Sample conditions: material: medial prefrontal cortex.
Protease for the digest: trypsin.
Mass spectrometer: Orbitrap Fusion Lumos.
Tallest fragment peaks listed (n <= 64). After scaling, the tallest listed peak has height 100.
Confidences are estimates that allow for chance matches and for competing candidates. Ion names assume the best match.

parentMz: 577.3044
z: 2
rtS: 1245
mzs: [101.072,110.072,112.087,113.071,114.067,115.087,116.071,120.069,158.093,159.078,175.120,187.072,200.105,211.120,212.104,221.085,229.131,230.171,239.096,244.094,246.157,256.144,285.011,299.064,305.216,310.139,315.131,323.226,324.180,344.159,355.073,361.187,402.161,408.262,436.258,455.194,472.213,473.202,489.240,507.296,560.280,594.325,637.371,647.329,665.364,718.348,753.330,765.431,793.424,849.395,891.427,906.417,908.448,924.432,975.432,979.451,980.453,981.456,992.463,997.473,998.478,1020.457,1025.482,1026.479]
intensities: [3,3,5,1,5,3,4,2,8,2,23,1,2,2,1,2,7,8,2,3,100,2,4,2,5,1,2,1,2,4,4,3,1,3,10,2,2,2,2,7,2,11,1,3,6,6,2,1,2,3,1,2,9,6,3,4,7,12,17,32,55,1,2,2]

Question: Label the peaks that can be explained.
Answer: 175.120 y1 +R, 246.157 y2 +A, 361.187 y3 +D, 489.240 y4 +Q, 560.280 y5 +A, 718.348 y7 +AS, 436.258 b1 +(tmtpro)-M, 507.296 b2 +A, 594.325 b3 +S, 665.364 b4 +A, 793.424 b5 +Q, 908.448 b6 +D, 158.093 y1-NH3, 229.131 y2-NH3, 344.159 y3-NH3, 472.213 y4-NH3, 891.427 b6-NH3, 408.262 a1, 637.371 a4, 765.431 a5, 159.078 internal AS, 187.072 internal DA, 200.105 internal AQ, 244.094 internal QD, 315.131 internal AQD, 402.161 internal SAQD, 101.072 imm. Q, 112.087 imm. R-NH3, 305.216 intact tag

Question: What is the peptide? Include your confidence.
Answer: (tmtpro)-MASAQDAR 0.99

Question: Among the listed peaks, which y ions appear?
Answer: y1, y2, y3, y4, y5 and y7.